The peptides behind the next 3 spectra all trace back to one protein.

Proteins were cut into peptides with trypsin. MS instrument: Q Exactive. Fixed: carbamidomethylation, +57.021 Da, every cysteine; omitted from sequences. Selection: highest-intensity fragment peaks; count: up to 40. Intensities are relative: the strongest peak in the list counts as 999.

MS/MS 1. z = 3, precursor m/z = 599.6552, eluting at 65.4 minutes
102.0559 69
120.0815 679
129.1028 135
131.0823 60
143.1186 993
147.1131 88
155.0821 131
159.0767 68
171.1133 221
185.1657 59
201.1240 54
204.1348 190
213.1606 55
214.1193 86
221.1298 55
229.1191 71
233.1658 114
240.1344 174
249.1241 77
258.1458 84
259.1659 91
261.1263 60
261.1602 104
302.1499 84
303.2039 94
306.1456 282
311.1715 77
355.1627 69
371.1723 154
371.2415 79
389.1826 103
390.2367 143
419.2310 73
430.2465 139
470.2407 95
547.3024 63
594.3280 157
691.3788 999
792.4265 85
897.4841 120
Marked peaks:
- y1 +K, 147.1131
- y2 +G, 204.1348
- y3 +V, 303.2039
- y4 +S, 390.2367
- y6 +GF, 594.3280
- y7 +P, 691.3788
- y8 +T, 792.4265
- b2 +GI, 171.1133
- b3 +S, 258.1458
- y1-H2O, 129.1028
- b3-H2O, 240.1344
- b4-H2O, 311.1715
- a2, 143.1186
- int(SA-CO), 131.0823
- int(PG), 155.0821
- int(SA), 159.0767
- int(IV-CO), 185.1657
- int(IS), 201.1240
- int(IV), 213.1606
- int(VE), 229.1191
- int(FI-CO), 233.1658
- int(FI), 261.1602
- int(PGF), 302.1499
- int(SAF), 306.1456
- int(PGFS), 389.1826
- int(ISAF), 419.2310
- imm(E), 102.0559
- imm(F), 120.0815
Peptide: GISAFIVESTTPGFSVGK, 99%

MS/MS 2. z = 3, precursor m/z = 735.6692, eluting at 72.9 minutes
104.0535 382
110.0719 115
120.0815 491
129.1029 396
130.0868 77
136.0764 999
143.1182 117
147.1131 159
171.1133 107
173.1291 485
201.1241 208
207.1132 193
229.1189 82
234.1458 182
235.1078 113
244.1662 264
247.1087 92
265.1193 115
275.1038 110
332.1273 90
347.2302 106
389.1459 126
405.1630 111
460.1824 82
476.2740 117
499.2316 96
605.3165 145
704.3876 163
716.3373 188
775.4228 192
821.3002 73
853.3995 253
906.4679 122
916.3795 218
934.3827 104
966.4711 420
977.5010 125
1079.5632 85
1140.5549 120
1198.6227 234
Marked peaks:
- y1 +K, 147.1131
- y2 +S, 234.1458
- y3 +L, 347.2302
- y4 +E, 476.2740
- y5 +E, 605.3165
- y6 +V, 704.3876
- y7 +A, 775.4228
- y8 +M, 906.4679
- y9 +A, 977.5010
- y10 +Y, 1140.5549
- b9, 821.3002
- y1-H2O, 129.1029
- y1-NH3, 130.0868
- b2-H2O, 275.1038
- b3-H2O, 332.1273
- b4-H2O, 389.1459
- b5-H2O, 460.1824
- b10-H2O, 916.3795
- a2, 265.1193
- int(AV-CO), 143.1182
- int(AV), 171.1133
- int(LS-CO), 173.1291
- int(LS), 201.1241
- int(YA-CO), 207.1132
- int(VE), 229.1189
- int(YA), 235.1078
- imm(M), 104.0535
- imm(Y), 136.0764
Peptide: EYGGAGGDNLMYAMAVEELSK, 99%

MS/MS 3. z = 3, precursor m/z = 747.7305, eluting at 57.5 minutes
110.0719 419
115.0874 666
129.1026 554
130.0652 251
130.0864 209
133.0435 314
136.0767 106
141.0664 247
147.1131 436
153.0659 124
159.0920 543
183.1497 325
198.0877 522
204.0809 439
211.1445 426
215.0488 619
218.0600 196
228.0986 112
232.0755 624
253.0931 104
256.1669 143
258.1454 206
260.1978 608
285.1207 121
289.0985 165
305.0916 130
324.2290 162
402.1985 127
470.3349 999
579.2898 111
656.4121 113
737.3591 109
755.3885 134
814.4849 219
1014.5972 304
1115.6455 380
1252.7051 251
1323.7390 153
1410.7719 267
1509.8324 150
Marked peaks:
- y1 +K, 147.1131
- y2 +L, 260.1978
- y4 +PI, 470.3349
- y5 +W, 656.4121
- y7 +GT, 814.4849
- y9 +SL, 1014.5972
- y10 +T, 1115.6455
- y11 +H, 1252.7051
- y12 +A, 1323.7390
- y13 +S, 1410.7719
- y14 +V, 1509.8324
- b2 +AC, 232.0755
- b3 +G, 289.0985
- y1-H2O, 129.1026
- y1-NH3, 130.0864
- a2, 204.0809
- int(PI-CO), 183.1497
- int(PI), 211.1445
- int(CG), 218.0600
- int(GVV), 256.1669
- int(TGV), 258.1454
- int(CGS), 305.0916
- int(PIL), 324.2290
- imm(H), 110.0719
- imm(C(cam)), 133.0435
- imm(W), 159.0920
Peptide: ACGSTGVVVSAHTSLGTWPILK, 99%

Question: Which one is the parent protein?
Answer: Cyclohex-1-ene-1-carbonyl-CoA dehydrogenase (bcd, A0A0B7GY05, Treponema phagedenis).

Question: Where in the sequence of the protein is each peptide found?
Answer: EYGGAGGDNLMYAMAVEELSK (58-78), ACGSTGVVVSAHTSLGTWPILK (79-100), GISAFIVESTTPGFSVGK (182-199).

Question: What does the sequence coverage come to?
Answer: 61 of its 381 residues (16%).